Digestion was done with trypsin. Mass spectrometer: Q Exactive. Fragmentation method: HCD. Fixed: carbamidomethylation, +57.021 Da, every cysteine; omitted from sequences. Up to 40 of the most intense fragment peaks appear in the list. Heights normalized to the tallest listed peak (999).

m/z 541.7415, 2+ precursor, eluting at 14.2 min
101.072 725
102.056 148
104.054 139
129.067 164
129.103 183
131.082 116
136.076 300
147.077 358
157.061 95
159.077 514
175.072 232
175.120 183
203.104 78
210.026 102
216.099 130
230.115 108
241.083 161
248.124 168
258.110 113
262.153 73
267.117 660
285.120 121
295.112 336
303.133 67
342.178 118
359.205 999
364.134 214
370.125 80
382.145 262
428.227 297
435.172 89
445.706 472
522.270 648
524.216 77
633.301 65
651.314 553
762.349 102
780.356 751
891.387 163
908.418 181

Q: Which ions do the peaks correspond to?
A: 101.07 (imm(Q)); 102.06 (imm(E)); 136.08 (imm(Y)); 147.08 (a2); 157.06 (b2-H2O); 175.07 (b2); 175.12 (y1); 216.10 (SQ internal); 230.12 (QE-CO internal); 258.11 (QE internal); 262.15 (y2); 285.12 (b3-H2O); 303.13 (b3); 342.18 (y3-NH3); 359.21 (y3); 445.71 (y7-H2O^2); 522.27 (y4); 633.30 (y5-H2O); 651.31 (y5); 762.35 (y6-H2O); 780.36 (y6); 891.39 (y7-NH3); 908.42 (y7)

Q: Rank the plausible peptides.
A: SSQEEYPSR
Confidence: 99%